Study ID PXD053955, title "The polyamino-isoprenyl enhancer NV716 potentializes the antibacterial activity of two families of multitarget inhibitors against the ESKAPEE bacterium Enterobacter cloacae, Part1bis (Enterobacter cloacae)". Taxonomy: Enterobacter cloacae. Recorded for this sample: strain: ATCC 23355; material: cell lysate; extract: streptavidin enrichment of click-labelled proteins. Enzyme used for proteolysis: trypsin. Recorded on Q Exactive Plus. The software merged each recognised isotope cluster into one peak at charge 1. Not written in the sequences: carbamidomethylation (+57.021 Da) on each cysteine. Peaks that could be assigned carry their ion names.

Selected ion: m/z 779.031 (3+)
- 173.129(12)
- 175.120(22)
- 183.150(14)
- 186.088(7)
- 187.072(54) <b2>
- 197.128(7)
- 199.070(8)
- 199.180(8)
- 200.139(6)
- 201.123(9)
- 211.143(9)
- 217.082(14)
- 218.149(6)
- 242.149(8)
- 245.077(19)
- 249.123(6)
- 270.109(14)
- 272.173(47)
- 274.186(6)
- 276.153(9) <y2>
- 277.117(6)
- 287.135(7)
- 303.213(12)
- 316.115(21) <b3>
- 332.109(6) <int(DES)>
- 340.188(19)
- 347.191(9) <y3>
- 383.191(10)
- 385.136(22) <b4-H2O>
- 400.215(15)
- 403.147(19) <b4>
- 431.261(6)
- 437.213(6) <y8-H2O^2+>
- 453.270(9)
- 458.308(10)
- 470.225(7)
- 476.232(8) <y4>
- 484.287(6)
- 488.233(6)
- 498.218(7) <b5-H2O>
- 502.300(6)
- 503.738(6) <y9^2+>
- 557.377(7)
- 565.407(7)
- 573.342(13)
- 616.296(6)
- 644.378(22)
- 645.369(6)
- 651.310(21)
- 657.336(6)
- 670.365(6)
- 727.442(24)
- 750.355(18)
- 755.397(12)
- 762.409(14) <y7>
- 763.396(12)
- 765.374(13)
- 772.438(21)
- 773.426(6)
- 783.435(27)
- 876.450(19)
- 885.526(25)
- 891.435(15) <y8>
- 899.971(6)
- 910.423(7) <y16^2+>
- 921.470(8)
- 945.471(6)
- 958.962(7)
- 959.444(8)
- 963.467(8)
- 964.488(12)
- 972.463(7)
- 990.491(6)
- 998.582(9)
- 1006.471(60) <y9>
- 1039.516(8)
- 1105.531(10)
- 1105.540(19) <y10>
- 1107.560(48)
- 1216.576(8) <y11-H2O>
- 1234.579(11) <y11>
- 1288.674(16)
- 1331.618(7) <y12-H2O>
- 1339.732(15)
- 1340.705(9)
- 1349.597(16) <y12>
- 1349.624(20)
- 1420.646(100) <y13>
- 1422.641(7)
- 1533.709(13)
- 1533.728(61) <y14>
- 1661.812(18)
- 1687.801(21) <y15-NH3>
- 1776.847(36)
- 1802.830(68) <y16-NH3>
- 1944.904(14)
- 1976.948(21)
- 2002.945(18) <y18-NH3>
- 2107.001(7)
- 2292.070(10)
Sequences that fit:
1. ADESIDK(+43.01)LADEVDESAKEAEK (confidence 0.90)
Monoisotopic mass: 2334.0711 Da; Share of listed intensity explained: 39%; Residues the ladder does not order: A1-D2, D6-K7, S15-K17, E20-K21